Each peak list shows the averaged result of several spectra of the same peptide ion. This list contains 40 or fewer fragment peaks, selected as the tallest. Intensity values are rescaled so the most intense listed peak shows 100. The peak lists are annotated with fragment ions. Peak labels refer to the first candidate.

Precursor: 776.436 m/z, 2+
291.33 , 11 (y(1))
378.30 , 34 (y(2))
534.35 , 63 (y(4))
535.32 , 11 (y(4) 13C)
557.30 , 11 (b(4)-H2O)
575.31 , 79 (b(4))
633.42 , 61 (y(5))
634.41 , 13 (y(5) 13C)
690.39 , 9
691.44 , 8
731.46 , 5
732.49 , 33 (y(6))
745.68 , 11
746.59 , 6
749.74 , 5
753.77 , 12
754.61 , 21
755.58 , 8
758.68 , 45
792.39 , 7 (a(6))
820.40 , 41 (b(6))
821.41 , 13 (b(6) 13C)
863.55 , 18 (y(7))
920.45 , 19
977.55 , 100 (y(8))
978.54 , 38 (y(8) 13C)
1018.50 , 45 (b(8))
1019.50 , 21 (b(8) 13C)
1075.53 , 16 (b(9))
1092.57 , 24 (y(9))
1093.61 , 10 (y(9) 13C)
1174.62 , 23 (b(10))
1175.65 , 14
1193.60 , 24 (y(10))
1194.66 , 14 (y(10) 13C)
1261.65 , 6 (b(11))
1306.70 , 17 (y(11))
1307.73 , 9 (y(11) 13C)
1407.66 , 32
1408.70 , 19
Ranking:
1. [iTRAQ4plex]-TLTDNMVVGVSK[iTRAQ4plex], 99%
Molecular formula: C61[13C]6H118N16[15N]2O21S
Calculated mass: 1550.8582 Da
Protein match: Large ribosomal subunit protein uL6c (RPL6, O23049)
Position in protein: 113-124

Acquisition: Sampled organism(s): Arabidopsis thaliana. Fragment ions were generated by CID. The fragment scans are low resolution (about ±0.5 m/z).